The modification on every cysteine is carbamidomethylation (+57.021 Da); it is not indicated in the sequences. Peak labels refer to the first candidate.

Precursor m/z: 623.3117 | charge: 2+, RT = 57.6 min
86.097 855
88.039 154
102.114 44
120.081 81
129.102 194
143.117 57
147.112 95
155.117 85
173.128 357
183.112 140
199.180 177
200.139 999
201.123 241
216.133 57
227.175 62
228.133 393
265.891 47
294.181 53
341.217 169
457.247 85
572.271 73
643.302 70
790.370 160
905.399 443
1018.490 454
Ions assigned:
  147.11 y1
  294.18 y2
  457.25 y3
  572.27 y4
  643.30 y5
  790.37 y6
  905.40 y7
  1018.49 y8
  228.13 b2
  341.22 b3
  129.10 y1-18
  200.14 a2
  199.18 internal LL-28
  227.18 internal LL
  86.10 imm L/I
  88.04 imm D
  120.08 imm F
Putative peptide: NLLDFADYFK, 99%
Modified residues: none
Molecular formula: C60H84N12O17
Mass error: +0.9 ppm
Observed mass: 1244.609 Da
Order not fixed by the main ion series: N1-L2

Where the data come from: Sample from Nezara viridula. Sample conditions: material: salivary glands; sex and stage: mature female; extract: soluble protein extract, trypsin digest. Protein cleavage by trypsin. The instrument used was Q Exactive Plus.